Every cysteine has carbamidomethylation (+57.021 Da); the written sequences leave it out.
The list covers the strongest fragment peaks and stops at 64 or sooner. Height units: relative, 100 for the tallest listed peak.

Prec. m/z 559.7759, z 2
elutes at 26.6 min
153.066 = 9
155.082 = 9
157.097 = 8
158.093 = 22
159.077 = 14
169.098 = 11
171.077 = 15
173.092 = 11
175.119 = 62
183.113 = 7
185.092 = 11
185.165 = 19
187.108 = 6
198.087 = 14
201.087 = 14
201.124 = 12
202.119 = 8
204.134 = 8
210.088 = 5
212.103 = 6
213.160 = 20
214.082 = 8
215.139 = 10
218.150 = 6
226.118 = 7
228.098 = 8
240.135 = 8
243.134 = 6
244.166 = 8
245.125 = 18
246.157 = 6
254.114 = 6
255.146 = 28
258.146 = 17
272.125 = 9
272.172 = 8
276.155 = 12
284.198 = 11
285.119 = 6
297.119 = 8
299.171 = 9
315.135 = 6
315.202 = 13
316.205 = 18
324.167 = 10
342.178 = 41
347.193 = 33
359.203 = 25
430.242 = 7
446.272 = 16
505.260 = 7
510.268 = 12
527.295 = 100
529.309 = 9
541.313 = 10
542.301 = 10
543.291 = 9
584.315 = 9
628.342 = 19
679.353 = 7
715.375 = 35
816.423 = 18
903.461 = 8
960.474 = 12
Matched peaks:
internal PS-CO: 157.097
y1-NH3: 158.093
b2: 159.077
internal PA: 169.098
y1: 175.119
internal PS: 185.092
b3-H2O: 198.087
y2-NH3: 245.125
b4-H2O: 285.119
y3-NH3: 342.178
y3: 359.203
y4: 430.242
y5-NH3: 510.268
y5: 527.295
y6: 628.342
y7: 715.375
y8: 816.423
y9: 903.461
y10: 960.474
ID: ASGSTSTPAPSR
Match confidence: 99%
Other possibilities: none
Mods: none
Chemical formula: C44H75N15O19
Calculated monoisotopic mass: 1117.5364 Da
Precursor error: +0.8 ppm
Backbone bonds with an ion: 9 of 11
Protein's organism: Homo sapiens
Measured neutral mass: 1117.537 Da

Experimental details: The sample is from Homo sapiens. Experimental condition: strain: HEK-293; material: cells; method: Q Exactive shotgun LC-MS/MS. MS/MS fragmentation: HCD.